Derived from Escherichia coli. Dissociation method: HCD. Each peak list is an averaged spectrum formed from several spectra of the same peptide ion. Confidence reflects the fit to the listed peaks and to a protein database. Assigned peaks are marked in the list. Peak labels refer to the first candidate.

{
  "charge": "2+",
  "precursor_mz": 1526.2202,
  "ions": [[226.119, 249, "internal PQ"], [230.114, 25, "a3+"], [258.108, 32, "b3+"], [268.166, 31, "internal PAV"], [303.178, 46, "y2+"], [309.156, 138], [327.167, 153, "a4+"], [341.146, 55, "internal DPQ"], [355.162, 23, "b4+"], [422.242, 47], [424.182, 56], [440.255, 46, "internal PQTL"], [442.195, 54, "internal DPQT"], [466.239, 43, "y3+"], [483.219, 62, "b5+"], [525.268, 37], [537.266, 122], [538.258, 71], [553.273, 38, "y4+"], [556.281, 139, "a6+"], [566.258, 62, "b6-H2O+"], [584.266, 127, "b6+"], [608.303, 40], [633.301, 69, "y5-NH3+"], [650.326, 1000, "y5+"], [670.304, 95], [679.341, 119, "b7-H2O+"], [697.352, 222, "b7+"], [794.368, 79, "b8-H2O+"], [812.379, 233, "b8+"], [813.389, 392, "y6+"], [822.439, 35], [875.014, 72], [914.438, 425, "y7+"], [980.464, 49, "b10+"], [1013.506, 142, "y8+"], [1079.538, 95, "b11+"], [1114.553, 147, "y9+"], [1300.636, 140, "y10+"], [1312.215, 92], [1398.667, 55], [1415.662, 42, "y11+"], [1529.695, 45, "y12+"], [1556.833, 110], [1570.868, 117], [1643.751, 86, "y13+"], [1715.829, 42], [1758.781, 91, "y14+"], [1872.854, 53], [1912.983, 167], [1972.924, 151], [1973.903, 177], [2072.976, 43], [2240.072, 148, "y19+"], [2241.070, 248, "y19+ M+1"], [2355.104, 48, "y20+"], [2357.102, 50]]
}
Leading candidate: AADPQTLDPAVTIDNNDWTVTYPSYQR
P(correct): 0.99
Modifications: none
Calculated monoisotopic mass: 3050.4258 Da
Bonds covered: 21 of 26
Protein: Probable D,D-dipeptide-binding periplasmic protein DdpA (ddpA, P76128)
Residues: 37-63